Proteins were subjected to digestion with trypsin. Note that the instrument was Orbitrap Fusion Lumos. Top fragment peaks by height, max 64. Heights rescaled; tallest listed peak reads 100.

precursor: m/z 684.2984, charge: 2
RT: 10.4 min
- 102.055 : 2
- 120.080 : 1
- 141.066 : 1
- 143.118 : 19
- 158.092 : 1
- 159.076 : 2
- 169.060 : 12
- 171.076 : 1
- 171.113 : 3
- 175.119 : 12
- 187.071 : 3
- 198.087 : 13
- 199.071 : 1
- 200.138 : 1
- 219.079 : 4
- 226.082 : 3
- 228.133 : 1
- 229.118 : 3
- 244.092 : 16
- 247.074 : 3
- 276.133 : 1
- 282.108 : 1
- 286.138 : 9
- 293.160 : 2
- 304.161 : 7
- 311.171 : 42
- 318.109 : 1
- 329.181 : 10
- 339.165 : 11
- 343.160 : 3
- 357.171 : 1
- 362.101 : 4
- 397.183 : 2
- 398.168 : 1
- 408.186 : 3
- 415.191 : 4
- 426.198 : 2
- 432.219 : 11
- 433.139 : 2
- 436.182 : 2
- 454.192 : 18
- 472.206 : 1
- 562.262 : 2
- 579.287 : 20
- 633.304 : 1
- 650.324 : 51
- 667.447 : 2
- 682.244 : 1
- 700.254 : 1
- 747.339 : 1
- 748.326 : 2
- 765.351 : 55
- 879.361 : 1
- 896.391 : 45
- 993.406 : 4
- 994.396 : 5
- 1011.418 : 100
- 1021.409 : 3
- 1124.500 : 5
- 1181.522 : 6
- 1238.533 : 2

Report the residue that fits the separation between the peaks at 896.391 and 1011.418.
The gap equals 115.027 and corresponds to aspartate (D), which has a residue mass of 115.027.

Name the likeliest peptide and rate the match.
1. EGGIDMDAFQER (prob. 99%)

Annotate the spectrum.
175.119 y1 | 304.161 y2 | 432.219 y3 | 579.287 y4 | 650.324 y5 | 765.351 y6 | 896.391 y7 | 1011.418 y8 | 1124.500 y9 | 1181.522 y10 | 1238.533 y11 | 187.071 b2 | 244.092 b3 | 472.206 b5 | 158.092 y1-NH3 | 415.191 y3-NH3 | 562.262 y4-NH3 | 633.304 y5-NH3 | 747.339 y6-H2O | 748.326 y6-NH3 | 879.361 y7-NH3 | 993.406 y8-H2O | 994.396 y8-NH3 | 169.060 b2-H2O | 226.082 b3-H2O | 339.165 b4-H2O | 454.192 b5-H2O | 700.254 b7-H2O | 102.055 a1 | 159.076 a2 | 143.118 internal-GI-CO | 171.113 internal-GI | 219.079 internal-DM-CO | 228.133 internal-GGI | 229.118 internal-ID | 247.074 internal-DM | 276.133 internal-FQ | 286.138 internal-GID | 318.109 internal-MDA | 343.160 internal-GGID | 362.101 internal-DMD | 433.139 internal-DMDA | 120.080 immonium F